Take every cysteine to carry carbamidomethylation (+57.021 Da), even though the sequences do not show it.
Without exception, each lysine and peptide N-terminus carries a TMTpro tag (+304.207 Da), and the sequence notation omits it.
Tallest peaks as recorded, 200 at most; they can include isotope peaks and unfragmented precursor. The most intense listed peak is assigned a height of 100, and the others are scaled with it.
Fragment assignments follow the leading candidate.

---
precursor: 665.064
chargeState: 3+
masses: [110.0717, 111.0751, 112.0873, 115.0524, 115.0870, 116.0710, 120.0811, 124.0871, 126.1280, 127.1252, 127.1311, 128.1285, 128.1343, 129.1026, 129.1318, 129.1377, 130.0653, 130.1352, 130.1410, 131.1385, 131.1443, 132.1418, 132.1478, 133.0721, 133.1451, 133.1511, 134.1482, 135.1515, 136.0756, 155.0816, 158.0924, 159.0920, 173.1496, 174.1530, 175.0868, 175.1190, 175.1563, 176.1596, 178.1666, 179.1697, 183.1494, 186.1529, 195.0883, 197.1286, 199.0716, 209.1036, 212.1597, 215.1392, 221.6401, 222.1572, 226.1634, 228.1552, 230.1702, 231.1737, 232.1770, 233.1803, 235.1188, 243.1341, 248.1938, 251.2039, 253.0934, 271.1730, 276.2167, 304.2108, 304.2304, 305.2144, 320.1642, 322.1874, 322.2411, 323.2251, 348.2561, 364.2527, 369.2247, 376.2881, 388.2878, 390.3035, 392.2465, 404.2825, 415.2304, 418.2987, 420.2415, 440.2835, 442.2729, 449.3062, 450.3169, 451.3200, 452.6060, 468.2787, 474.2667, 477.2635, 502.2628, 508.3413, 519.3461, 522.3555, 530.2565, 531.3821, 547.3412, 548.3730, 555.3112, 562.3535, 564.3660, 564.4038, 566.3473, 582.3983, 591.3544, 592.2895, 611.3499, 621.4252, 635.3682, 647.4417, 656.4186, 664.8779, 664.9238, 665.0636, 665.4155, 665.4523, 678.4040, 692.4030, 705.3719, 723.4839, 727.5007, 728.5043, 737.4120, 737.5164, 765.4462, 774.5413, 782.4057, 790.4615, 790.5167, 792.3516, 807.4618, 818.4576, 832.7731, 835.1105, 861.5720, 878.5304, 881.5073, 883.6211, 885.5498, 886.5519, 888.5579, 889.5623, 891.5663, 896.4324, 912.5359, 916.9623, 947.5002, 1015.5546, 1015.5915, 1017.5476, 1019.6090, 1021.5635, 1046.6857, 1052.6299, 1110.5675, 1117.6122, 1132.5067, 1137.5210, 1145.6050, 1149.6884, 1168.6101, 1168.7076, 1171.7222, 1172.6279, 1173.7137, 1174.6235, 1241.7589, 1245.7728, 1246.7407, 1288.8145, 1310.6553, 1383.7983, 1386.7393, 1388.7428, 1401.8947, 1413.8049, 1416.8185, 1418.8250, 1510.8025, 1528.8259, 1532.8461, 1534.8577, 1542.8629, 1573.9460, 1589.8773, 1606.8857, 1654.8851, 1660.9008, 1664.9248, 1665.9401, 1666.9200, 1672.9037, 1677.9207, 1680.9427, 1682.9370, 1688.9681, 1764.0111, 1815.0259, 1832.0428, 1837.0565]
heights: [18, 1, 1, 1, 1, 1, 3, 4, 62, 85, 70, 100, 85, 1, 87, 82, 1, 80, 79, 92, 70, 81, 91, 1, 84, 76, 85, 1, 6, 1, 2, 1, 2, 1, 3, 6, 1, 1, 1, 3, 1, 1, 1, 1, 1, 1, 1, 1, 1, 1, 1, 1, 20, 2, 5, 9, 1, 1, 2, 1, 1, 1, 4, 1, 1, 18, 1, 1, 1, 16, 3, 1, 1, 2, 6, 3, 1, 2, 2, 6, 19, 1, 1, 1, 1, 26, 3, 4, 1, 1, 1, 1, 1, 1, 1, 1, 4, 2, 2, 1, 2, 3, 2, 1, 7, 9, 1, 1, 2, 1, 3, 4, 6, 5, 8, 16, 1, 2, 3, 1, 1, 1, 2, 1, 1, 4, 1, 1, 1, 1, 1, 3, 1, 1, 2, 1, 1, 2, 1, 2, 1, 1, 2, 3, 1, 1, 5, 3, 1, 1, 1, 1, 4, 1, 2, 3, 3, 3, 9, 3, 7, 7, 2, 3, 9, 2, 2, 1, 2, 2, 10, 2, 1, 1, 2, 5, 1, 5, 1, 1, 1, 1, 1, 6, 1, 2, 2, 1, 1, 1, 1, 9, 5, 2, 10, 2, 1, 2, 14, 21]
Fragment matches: 451.3200: y1, 226.1634: y1^2, 883.6211: y2, 1046.6857: y3, 1288.8145: y5, 1401.8947: y6, 1573.9460: y8, 420.2415: b1, 477.2635: b2, 592.2895: b3, 705.3719: b4, 818.4576: b5, 947.5002: b6, 1110.5675: b7, 1542.8629: b8, 392.2465: a1, 790.4615: a5, 665.0636: prec^3, 136.0756: Y immonium, 305.2144: intact tag, 126.1280: tag reporter, 127.1252: tag reporter, 127.1311: tag reporter, 128.1285: tag reporter, 128.1343: tag reporter, 129.1318: tag reporter, 129.1377: tag reporter, 130.1352: tag reporter, 130.1410: tag reporter, 131.1385: tag reporter, 131.1443: tag reporter, 132.1418: tag reporter, 132.1478: tag reporter, 133.1451: tag reporter, 133.1511: tag reporter, 134.1482: tag reporter, 135.1515: tag reporter
Possible identities: {"N[+0.9840]GDILEYKK": "99%"}
Formula: C72[13C]21H152N14[15N]6O26; Calculated mass: 1992.1713 Da; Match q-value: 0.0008; Organism: Python bivittatus

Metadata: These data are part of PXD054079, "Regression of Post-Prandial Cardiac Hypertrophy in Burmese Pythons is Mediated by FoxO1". Species of origin: Python bivittatus. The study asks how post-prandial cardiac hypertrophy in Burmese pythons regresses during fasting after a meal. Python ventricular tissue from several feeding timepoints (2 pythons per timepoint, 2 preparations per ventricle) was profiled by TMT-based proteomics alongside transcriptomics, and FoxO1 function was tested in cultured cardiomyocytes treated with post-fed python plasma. Experimental condition: material: heart ventricle tissue; mixed: pooled feeding timepoints (TMT multiplex). Proteins were cut into peptides with trypsin. Source instrument: Q Exactive HF-X. Fragments with a clear isotope pattern were recalculated as singly charged ions.